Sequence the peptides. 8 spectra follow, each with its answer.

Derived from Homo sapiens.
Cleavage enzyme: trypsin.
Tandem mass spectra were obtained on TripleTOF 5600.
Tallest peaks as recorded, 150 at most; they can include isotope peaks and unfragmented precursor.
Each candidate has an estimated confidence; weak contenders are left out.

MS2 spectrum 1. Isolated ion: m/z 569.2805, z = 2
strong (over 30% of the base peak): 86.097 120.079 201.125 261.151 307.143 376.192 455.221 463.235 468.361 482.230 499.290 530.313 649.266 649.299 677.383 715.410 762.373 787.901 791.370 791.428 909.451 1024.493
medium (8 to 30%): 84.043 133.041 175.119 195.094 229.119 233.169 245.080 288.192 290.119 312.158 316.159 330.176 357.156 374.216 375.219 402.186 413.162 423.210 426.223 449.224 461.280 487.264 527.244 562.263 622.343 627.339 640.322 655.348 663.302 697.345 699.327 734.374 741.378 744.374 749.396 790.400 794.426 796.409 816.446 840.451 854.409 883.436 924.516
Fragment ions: 175.119 [y1 +R]; 562.263 [y5]; 649.299 [y6 +S]; 909.451 [y8 +FL]; 455.221 [y8++]; 1024.493 [y9 +D]; 229.119 [b2 +LD]; 376.192 [b3 +F]; 762.373 [b7]; 744.374 [y7-H2O]; 201.125 [a2]; 734.374 [a7]; 86.097 [immonium L/I]; 120.079 [immonium F]
Candidate: LDFLSDANSR
How sure: very high
Competing matches: n/a

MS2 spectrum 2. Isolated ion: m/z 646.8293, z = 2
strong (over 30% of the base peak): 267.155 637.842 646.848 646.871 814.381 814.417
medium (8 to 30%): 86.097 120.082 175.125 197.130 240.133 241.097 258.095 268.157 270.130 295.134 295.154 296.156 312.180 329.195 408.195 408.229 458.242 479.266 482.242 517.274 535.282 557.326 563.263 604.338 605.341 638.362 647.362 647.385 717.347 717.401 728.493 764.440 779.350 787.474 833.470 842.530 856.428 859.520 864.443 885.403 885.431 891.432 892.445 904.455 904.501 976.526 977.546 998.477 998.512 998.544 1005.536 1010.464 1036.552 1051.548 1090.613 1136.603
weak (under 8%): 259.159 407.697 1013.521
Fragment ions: 329.195 [y3 +PGR]; 458.242 [y4 +E]; 717.347 [y6 +C[Carbamidomethyl]V]; 814.381 [y7 +P]; 407.697 [y7++]; 885.431 [y8 +A]; 998.512 [y9 +L]; 408.229 [b3 +FFL]; 479.266 [b4 +A]; 267.155 [a2]; 86.097 [immonium L/I]; 120.082 [immonium F]
Candidate: FFLAPC[Carbamidomethyl]VEPGR
How sure: very high
Competing matches: n/a

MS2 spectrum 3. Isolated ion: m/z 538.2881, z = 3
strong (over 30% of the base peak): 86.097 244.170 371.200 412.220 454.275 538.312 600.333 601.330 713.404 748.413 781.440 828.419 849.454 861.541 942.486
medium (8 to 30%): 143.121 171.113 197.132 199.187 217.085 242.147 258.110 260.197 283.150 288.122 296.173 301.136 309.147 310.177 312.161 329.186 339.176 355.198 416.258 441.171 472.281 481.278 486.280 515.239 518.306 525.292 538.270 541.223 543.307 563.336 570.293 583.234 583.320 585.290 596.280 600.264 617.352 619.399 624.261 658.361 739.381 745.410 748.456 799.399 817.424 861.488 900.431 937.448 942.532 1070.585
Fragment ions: 244.170 [y2 +PK]; 472.281 [y4 +EV]; 600.333 [y5 +Q]; 713.404 [y6 +L]; 942.486 [y8 +ND]; 171.113 [b2 +GL]; 242.147 [b3 +A]; 543.307 [b6 +TSL]; 900.431 [b9 +QND]; 454.275 [y4-H2O]; 583.320 [y5-NH3]; 412.220 [b5-H2O]; 525.292 [b6-H2O]; 86.097 [immonium L/I]
Candidate: GLATSLQNDLQEVPK
How sure: very high
Competing matches: n/a

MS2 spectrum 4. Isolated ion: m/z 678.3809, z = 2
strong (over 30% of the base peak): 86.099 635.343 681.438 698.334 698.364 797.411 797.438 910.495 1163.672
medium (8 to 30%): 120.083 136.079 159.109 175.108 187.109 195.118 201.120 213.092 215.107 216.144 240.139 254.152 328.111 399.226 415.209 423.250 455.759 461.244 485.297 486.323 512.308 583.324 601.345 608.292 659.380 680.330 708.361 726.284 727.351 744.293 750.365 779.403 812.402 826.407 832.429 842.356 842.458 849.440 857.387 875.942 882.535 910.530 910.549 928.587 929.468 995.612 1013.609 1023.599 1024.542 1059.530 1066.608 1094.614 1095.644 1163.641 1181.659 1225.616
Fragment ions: 175.108 [y2 +VG]; 583.324 [b5]; 698.334 [b6 +D]; 797.411 [b7 +V]; 910.495 [b8 +I]; 455.759 [b8++]; 1023.599 [b9 +L]; 1094.614 [b10 +A]; 1181.659 [b11 +S]; 680.330 [b6-H2O]; 779.403 [b7-H2O]; 1163.641 [b11-H2O]; 86.099 [immonium L/I]
Candidate: ERTPVDVILASVG
How sure: very high
Competing matches: n/a

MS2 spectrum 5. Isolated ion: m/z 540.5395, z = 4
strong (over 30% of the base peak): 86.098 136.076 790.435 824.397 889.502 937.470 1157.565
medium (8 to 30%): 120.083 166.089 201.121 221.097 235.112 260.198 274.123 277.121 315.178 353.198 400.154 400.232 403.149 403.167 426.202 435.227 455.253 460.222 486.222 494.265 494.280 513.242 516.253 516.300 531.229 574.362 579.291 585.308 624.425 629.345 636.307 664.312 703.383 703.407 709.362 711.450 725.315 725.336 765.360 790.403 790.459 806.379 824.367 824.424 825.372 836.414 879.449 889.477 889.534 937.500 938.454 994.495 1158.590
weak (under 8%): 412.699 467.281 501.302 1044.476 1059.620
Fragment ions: 260.198 [y2 +IK]; 574.362 [y5 +NSL]; 703.407 [y6 +E]; 790.435 [y7 +S]; 889.502 [y8 +V]; 1059.620 [y10 +GI]; 494.265 [b5]; 709.362 [b8 +TGG]; 824.397 [b9 +D]; 412.699 [b9++]; 937.470 [b10 +I]; 1157.565 [b12 +YG]; 579.291 [b12++]; 824.424 [y16-H2O++]; 806.379 [b9-H2O]; 86.098 [immonium L/I]; 136.076 [immonium Y]
Candidate: VGSHITGGDIYGIVSENSLIK
How sure: very high
Competing matches: n/a

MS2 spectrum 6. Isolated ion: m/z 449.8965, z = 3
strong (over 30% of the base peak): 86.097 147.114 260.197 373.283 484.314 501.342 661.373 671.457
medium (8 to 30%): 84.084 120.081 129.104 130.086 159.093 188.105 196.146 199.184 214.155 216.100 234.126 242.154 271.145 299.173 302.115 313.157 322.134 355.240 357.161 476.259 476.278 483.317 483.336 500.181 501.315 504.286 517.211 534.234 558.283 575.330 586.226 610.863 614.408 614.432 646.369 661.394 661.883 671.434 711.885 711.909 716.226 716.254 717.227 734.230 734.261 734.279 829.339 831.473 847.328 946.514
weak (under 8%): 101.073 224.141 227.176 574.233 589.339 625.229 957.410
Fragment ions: 147.114 [y1 +K]; 260.197 [y2 +L]; 373.283 [y3 +I]; 501.342 [y4 +Q]; 614.432 [y5 +L]; 671.434 [y6 +G]; 831.473 [y7 +C[Carbamidomethyl]]; 946.514 [y8 +D]; 216.100 [b2 +NT]; 517.211 [b4 +WD]; 734.261 [b6 +C[Carbamidomethyl]G]; 847.328 [b7 +L]; 129.104 [y1-H2O]; 130.086 [y1-NH3]; 484.314 [y4-NH3]; 558.283 [y9-NH3++]; 500.181 [b4-NH3]; 716.254 [b6-H2O]; 717.227 [b6-NH3]; 829.339 [b7-H2O]; 957.410 [b8-H2O]; 188.105 [a2]; 227.176 [IL internal]; 299.173 [GLQ internal]; 302.115 [WD internal]; 86.097 [immonium L/I]; 101.073 [immonium Q]; 159.093 [immonium W]
Candidate: NTWDC[Carbamidomethyl]GLQILK
How sure: very high
Competing matches: n/a

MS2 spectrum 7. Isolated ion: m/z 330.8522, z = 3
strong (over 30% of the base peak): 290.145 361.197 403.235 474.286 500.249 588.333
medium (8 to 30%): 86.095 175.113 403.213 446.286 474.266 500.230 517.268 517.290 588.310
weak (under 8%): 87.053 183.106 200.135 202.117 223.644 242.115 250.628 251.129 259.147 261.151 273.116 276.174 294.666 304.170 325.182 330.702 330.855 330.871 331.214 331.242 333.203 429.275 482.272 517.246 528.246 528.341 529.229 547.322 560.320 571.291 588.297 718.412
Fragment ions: 290.145 [y2 +DR]; 403.235 [y3 +I]; 202.117 [y3++]; 517.268 [y4 +N]; 361.197 [b3 +RFG]; 474.286 [b4 +L]; 588.333 [b5 +N]; 294.666 [b5++]; 273.116 [y2-NH3]; 500.249 [y4-NH3]; 250.628 [y4-NH3++]; 571.291 [b5-NH3]; 333.203 [a3]; 446.286 [a4]; 325.182 [prec-NH3+++]; 330.855 [prec+++]; 86.095 [immonium L/I]
Candidate: RFGLNIDR
How sure: high
Competing matches: n/a

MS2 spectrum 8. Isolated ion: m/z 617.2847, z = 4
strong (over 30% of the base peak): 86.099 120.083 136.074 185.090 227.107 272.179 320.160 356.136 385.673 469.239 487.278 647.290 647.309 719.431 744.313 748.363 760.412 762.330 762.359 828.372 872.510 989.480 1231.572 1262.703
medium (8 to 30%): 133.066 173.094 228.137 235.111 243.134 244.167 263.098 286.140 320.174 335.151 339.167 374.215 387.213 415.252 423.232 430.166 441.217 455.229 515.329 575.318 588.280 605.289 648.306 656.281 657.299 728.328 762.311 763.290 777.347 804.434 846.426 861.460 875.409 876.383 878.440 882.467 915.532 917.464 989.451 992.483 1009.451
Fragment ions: 647.290 [y5]; 762.311 [y6 +D]; 875.409 [y7 +L]; 989.451 [y8 +N]; 1231.572 [y10 +EI]; 173.094 [b2 +TA]; 320.160 [b3 +F]; 748.363 [b7]; 1009.451 [b9 +FN]; 744.313 [y6-H2O]; 777.347 [y13-H2O++]; 86.099 [immonium L/I]; 120.083 [immonium F]
Candidate: TAFLAEDFNPEEINLDC[Carbamidomethyl]TNPR
How sure: high
Competing matches: n/a